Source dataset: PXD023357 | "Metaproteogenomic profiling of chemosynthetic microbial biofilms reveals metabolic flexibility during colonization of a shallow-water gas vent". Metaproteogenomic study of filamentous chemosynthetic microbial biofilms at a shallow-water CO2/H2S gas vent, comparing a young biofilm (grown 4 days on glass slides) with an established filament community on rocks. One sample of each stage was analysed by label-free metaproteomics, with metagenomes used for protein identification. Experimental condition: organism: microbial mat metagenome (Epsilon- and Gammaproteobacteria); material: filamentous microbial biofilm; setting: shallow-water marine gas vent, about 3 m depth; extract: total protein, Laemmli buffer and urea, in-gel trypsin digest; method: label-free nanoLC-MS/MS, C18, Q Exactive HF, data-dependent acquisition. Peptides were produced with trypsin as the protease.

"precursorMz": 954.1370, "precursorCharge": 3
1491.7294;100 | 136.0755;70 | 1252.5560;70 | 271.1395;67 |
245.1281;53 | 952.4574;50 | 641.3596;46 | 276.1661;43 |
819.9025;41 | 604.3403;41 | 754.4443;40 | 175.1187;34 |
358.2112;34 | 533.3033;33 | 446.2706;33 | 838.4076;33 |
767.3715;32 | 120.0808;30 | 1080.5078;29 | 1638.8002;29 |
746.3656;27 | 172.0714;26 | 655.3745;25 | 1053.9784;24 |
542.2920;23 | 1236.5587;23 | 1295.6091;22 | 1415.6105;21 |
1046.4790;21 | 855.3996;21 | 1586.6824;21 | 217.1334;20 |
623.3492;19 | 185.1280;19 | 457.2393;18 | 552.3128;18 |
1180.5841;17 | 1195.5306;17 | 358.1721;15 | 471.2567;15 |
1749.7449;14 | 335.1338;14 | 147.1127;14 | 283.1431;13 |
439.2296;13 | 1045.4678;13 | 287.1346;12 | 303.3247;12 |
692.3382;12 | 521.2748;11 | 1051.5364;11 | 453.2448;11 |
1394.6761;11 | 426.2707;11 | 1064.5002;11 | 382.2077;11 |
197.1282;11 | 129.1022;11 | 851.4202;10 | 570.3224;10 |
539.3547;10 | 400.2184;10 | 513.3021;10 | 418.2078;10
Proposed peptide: LAISQAAVPFIYGNYGDQNAM(diox)ASGITR
Confidence: 0.80
Other possibilities: LAISQAAVPFIYGNYGDQNAM(diox)ASGLTR, 0.10
Observed mass: 2859.389 Da
Peak assignments, taking the likeliest candidate:
- 175.1187: y1
- 276.1661: y2
- 446.2706: y4
- 533.3033: y5
- 604.3403: y6
- 767.3715: y7
- 838.4076: y8
- 952.4574: y9
- 1080.5078: y10
- 1195.5306: y11
- 1252.5560: y12
- 1415.6105: y13
- 1586.6824: y15
- 1749.7449: y16
- 1053.9784: y19²⁺
- 185.1280: b2
- 513.3021: b5
- 655.3745: b7
- 754.4443: b8
- 1045.4678: y19-NH3²⁺
- 172.0714: internal GN
- 197.1282: internal VP
- 217.1334: internal PF-CO
- 245.1281: internal PF
- 271.1395: internal QAA
- 287.1346: internal SQA
- 335.1338: internal YGN
- 358.1721: internal SQAA
- 358.2112: internal PFI
- 400.2184: internal AISQ
- 521.2748: internal PFIY
- 692.3382: internal PFIYGN
- 120.0808: immonium F
- 136.0755: immonium Y